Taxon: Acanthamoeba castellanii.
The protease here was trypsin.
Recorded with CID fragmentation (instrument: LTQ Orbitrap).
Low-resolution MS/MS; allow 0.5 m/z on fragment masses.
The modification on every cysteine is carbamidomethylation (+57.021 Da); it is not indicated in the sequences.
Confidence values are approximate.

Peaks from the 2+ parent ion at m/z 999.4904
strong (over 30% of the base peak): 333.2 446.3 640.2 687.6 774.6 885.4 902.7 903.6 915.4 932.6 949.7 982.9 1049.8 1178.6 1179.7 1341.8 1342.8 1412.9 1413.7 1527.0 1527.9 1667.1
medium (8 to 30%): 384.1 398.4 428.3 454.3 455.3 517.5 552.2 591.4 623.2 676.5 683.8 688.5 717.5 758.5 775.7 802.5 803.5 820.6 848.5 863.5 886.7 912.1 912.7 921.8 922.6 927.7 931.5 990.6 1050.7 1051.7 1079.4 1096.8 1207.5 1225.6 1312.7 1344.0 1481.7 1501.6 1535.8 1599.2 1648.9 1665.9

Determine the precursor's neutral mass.
1996.966 Da. Working: subtract the proton mass 1.00728 from the m/z, then multiply by 2.

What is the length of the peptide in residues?
Number of residues: 19.

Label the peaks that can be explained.
m/z 333.2: y2 +WK
m/z 446.3: y3 +I
m/z 517.5: y4 +A
m/z 687.6: y6 +GL
m/z 774.6: y7 +S
m/z 902.7: y8 +Q
m/z 1049.8: y9 +F
m/z 1178.6: y10 +E
m/z 1341.8: y11 +Y
m/z 1412.9: y12 +A
m/z 1527.0: y13 +N
m/z 885.4: y16^2 +GNA
m/z 820.6: b9
m/z 1096.8: b11 +EF
m/z 1481.7: b15
m/z 1665.9: b17 +AI
m/z 454.3: b6-H2O
m/z 802.5: b9-H2O
m/z 931.5: b10-H2O
m/z 932.6: b10-NH3
m/z 1535.8: b16-NH3
m/z 1648.9: b17-NH3
m/z 990.6: precursor-H2O^2
m/z 775.7: y7+i
m/z 1050.7: y9+i
m/z 1179.7: y10+i
m/z 1413.7: y12+i
m/z 1527.9: y13+i

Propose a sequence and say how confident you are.
TGAGNANAYEFQSGLAIWK
Est. probability: 0.99
Could also be: none